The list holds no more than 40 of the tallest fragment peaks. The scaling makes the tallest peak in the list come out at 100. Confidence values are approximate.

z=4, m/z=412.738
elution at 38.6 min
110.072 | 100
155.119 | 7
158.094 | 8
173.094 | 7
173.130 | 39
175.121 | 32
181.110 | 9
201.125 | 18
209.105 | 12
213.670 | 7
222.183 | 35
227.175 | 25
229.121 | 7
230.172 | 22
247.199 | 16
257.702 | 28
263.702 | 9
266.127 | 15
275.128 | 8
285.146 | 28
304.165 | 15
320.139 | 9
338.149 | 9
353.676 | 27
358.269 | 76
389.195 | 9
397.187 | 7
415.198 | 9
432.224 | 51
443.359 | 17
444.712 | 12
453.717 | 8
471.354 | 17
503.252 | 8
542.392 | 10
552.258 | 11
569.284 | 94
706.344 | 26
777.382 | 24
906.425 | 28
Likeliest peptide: [+229.1629]-KIATVEAHHQER (98%)
Chemical formula: C68[13C]4H119N22[15N]O21
Bond coverage: 11 of 11
Taxon: Desulfitobacterium hafniense
Labelled peaks: {"immonium H": 110.072, "y1-NH3": 158.094, "internal-AT": 173.094, "internal-TV-CO": 173.130, "y1": 175.121, "internal-AH-CO": 181.110, "internal-TV": 201.125, "internal-AH": 209.105, "b2-H2O^2": 227.175, "internal-VE": 229.121, "intact tag": 230.172, "internal-HQ": 266.127, "internal-HH": 275.128, "y4^2": 285.146, "y2": 304.165, "internal-EAH-H2O": 320.139, "internal-EAH": 338.149, "y5^2": 353.676, "b1": 358.269, "y6^2": 389.195, "y3-NH3": 415.198, "y3": 432.224, "a2": 443.359, "y7-H2O^2": 444.712, "y7^2": 453.717, "b2": 471.354, "y8^2": 503.252, "b3": 542.392, "y4-NH3": 552.258, "y4": 569.284, "y5": 706.344, "y6": 777.382, "y7": 906.425}

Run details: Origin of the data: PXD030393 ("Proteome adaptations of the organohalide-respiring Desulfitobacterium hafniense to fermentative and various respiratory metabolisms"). Organism(s): Desulfitobacterium hafniense DCB-2. Sample details: strain: DCB-2; material: cells; extract: OFF-Gel peptide fraction; fraction: 10. Digestion enzyme: trypsin. The instrument in this experiment was Orbitrap Fusion Lumos; ions were fragmented by HCD.